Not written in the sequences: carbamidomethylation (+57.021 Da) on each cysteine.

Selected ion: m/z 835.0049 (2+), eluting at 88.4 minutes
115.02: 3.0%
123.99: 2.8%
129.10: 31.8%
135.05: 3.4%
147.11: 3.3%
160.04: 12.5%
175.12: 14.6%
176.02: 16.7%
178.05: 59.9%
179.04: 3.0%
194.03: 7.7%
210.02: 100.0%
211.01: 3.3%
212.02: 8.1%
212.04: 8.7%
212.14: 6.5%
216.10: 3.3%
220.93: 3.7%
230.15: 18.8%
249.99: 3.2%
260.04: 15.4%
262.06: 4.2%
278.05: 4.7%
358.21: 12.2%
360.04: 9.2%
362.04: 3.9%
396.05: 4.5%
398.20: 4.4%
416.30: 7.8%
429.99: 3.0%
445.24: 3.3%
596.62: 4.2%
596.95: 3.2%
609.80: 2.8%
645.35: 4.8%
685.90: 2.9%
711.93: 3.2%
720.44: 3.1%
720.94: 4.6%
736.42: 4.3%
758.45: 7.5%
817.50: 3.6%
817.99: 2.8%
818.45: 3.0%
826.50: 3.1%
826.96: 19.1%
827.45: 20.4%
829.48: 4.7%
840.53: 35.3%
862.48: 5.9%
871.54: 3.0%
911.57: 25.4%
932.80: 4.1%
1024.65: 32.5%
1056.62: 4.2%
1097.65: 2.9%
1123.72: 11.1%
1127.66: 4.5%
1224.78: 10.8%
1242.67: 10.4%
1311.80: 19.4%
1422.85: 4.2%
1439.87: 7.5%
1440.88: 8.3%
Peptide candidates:
1. TKQSTVLAPVIDLKR: 99%
Calculated mass: 1667.9934 Da | Share of listed intensity explained: 37% | Precursor neutral mass: 1667.995 Da
Peak assignments: y1+ = 175.12, b2-H2O+ = 212.14, b2+ = 230.15, b3+ = 358.21, y3+ = 416.30, b4+ = 445.24, b6+ = 645.35, y13-NH3++ = 711.93, y13++ = 720.44, y13++ iso1 = 720.94, b7+ = 758.45, precursor-NH3++ = 826.50, b8+ = 829.48, y7+ = 840.53, y8+ = 911.57, y9+ = 1024.65, y10+ = 1123.72, y11+ = 1224.78, y12+ = 1311.80, y13-NH3+ = 1422.85, y13+ = 1439.87, y13+ iso1 = 1440.88

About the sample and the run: Organisms in this study: Homo sapiens and Mus musculus. Enzyme: trypsin. The measurements were made on Q Exactive.